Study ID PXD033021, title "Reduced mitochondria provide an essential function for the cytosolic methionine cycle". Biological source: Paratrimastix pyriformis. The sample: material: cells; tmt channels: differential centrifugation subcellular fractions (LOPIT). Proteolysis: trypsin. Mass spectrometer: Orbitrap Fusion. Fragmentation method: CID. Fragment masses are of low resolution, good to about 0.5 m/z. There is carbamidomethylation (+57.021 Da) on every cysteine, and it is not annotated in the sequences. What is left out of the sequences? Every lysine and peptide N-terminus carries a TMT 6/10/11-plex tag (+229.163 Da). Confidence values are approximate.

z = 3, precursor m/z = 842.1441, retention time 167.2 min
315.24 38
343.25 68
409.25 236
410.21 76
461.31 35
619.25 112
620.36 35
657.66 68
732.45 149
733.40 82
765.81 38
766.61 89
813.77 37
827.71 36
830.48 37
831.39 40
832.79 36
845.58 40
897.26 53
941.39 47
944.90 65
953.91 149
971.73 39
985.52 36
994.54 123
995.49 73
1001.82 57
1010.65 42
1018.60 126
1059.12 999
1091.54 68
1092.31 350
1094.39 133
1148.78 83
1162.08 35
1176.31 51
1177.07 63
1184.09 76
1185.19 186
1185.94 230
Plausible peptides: {"IFELIGSLSANRPLFLDAYR": "fairly high, 90%"}
Modified residues: only the fixed ones; Precursor error: +2.1 ppm; Explained intensity: 32%; Backbone bonds with an ion: 7 of 19; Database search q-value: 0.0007; Protein match: 26S proteasome non-ATPase regulatory subunit 3 (PAPYR_5327, A0ABQ8UKQ9); Organism: Paratrimastix pyriformis
Marked peaks:
- y3, 409.25
- y17(2+), 953.91
- b4, 732.45
- b18(2+), 1094.39
- y8, 994.54
- b3 or y5-H2O, 619.25
- b4 iso1, 733.40
- y3 iso1, 410.21
- y8 iso1, 995.49
- b1, 343.25
- y19(2+), 1091.54
- y16(2+), 897.26
- b5, 845.58
- a1, 315.24